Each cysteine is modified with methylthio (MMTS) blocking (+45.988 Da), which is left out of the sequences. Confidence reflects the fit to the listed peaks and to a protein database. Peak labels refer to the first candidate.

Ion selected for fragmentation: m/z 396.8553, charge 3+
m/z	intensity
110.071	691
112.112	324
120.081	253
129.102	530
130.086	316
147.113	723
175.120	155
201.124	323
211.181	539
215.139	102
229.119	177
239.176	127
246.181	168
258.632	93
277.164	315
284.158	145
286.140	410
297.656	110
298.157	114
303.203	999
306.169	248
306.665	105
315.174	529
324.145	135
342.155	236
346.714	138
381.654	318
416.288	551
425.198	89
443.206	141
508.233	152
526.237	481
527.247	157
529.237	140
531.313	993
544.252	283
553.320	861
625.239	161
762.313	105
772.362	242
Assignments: 110.071 = immonium H; 381.654 = y6++; 625.239 = y5+; 175.120 = y1+; 529.237 = y9-H2O++; 762.313 = y6+; 215.139 = a2+
Putative peptide: LEALHDVCSR
Posterior probability: 90%
Modified residues: only the fixed ones
Intensity explained: 13%
Cleavages seen: 3 of 9
Protein's organism: Rattus norvegicus
Probably co-isolated: GFHTTIDIGVK (3+), giving 147.113 = y1+; 246.181 = y2+; 303.203 = y3+; 342.155 = b3+; 416.288 = y4+; 443.206 = b4+; 531.313 = y5+; 544.252 = b5+; 772.362 = b7+

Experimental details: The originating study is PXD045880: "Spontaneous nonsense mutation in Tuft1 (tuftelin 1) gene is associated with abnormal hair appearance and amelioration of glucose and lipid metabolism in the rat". organism=Rattus norvegicus. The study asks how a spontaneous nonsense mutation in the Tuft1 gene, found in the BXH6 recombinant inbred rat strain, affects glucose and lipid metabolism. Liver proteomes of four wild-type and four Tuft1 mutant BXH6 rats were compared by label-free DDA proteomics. Sample details: strain: BXH6 recombinant inbred; material: liver; genotype: Tuft1 nonsense mutant. The enzyme used for digestion was trypsin. Peptides were fragmented with HCD and the spectra were recorded on Orbitrap Exploris 480.